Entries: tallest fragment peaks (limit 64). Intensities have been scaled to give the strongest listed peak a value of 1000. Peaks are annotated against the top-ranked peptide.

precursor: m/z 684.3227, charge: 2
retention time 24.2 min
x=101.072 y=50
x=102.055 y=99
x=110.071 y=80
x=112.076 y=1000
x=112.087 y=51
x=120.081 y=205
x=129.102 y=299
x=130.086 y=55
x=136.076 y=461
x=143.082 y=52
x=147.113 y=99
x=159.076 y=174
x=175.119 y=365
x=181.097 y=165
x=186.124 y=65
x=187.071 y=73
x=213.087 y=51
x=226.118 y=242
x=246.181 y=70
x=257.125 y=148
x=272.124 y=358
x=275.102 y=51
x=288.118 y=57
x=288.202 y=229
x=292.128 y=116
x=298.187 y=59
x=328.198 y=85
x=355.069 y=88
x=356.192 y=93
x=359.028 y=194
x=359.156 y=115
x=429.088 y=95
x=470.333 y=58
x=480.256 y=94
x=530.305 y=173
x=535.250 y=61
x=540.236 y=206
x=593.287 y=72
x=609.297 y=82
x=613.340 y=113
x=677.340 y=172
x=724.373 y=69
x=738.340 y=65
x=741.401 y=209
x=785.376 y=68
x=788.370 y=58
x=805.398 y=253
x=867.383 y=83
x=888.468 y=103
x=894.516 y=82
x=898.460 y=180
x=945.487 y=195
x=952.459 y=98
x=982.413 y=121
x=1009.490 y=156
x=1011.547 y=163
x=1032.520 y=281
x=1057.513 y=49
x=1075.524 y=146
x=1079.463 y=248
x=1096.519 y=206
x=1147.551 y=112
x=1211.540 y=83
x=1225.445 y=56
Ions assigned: Q immonium 101.072; R-NH3 immonium 112.087; F immonium 120.081; a1 129.102; y1 175.119; b2 272.124; y2 288.202; internal-SGF 292.128; internal-NQL 356.192; b3 359.156; y4 530.305; y5-CH4SO 613.340; y5 677.340; y6-CH4SO 741.401; y6-NH3 788.370; y6 805.398; y7-CH4SO 888.468; y8-CH4SO 945.487; y7 952.459; y8 1009.490; y9-CH4SO 1032.520; y9 1096.519; y10-CH4SO 1147.551; y10 1211.540
Call: K(fo)DSGFQM(ox)NQLR
ID confidence: 85%
PTMs: formylation on K1 and oxidation on M7
Precursor error: +0.7 ppm
Protein: Serotransferrin (TF, P02787)
Residues whose order the peaks leave open: N8-Q9

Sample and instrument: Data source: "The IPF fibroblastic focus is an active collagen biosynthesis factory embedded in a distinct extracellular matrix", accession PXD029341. Sample from Homo sapiens. Experimental condition: material: lung tissue, laser capture microdissected; clinical group: non-fibrotic control. The proteins had been digested by trypsin. For these measurements the instrument was Q Exactive HF and fragmentation was done by HCD.